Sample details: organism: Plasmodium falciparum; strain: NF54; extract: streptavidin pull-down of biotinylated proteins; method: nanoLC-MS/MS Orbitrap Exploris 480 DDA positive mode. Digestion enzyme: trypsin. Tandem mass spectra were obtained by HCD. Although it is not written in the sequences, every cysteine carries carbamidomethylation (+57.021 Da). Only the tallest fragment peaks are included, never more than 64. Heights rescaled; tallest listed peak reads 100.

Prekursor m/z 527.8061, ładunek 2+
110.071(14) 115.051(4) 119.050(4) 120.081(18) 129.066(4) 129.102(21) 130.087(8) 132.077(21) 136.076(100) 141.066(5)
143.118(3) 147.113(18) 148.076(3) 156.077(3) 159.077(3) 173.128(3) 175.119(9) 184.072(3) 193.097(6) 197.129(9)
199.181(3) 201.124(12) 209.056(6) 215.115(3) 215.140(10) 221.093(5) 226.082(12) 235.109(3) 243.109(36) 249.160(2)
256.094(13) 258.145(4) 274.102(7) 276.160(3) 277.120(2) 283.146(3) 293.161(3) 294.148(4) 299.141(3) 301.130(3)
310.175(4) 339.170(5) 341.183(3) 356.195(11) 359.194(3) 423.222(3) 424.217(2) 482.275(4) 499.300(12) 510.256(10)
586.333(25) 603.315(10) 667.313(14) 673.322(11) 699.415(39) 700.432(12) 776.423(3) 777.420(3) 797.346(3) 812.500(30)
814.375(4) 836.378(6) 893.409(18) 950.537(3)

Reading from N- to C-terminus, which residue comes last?
Arginine, written R.

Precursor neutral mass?
The neutral mass is 1053.598 Da, from (m/z − 1.00728) × 2.

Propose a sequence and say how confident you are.
* NQILSPINR, 0.99

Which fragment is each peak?
175.12: y1 +R; 499.30: y4 +PIN; 586.33: y5 +S; 699.42: y6 +L; 812.50: y7 +I; 243.11: b2 +NQ; 356.20: b3 +I; 482.28: y4-NH3; 226.08: b2-NH3; 339.17: b3-NH3; 215.12: a2
Probable second peptide in the scan: YGYYSFEK [z=2] - 147.11: y1; 221.09: b2; 423.22: y3; 510.26: y4; 673.32: y5; 893.41: y7